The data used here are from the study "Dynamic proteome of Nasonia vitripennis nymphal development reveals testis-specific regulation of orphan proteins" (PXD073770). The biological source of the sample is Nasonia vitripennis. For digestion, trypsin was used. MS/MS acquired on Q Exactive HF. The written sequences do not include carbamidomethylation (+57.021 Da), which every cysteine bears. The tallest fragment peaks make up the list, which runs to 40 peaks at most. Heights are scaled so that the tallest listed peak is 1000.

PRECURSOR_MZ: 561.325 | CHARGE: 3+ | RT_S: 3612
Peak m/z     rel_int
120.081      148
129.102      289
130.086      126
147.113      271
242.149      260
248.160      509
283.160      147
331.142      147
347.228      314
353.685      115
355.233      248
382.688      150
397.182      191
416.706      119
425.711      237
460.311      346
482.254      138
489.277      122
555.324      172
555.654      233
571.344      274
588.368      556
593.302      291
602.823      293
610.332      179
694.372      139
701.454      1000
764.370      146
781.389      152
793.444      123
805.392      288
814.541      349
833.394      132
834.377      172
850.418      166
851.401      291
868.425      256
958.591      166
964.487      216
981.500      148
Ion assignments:
mz,ion
147.113,y1 +K
248.160,y2 +T
347.228,y3 +V
460.311,y4 +L
588.368,y5 +Q
701.454,y6 +L
814.541,y7 +L
958.591,y9 +GS
610.332,b5
781.389,b7 +NG
868.425,b8 +S
981.500,b9 +L
129.102,y1-H2O
130.086,y1-NH3
571.344,y5-NH3
397.182,b3-NH3
593.302,b5-NH3
353.685,b6-H2O 2+
764.370,b7-NH3
382.688,b7-NH3 2+
850.418,b8-H2O
851.401,b8-NH3
425.711,b8-H2O 2+
964.487,b9-NH3
482.254,b9-H2O 2+
602.823,b11-H2O 2+
555.324,precursor-H2O 3+
555.654,precursor-NH3 3+
242.149,int LQ
355.233,int LLQ
Match: QERPVNGSLLQLVTK (99%)
Modifications: none | Monoisotopic mass: 1680.9523 Da | Share of listed intensity explained: 84% | Bonds covered: 10 of 14 | From protein: Dihydropteridine reductase (100114241, A0A7M7G7Z3) | Order not fixed by the main ion series: Q1-V5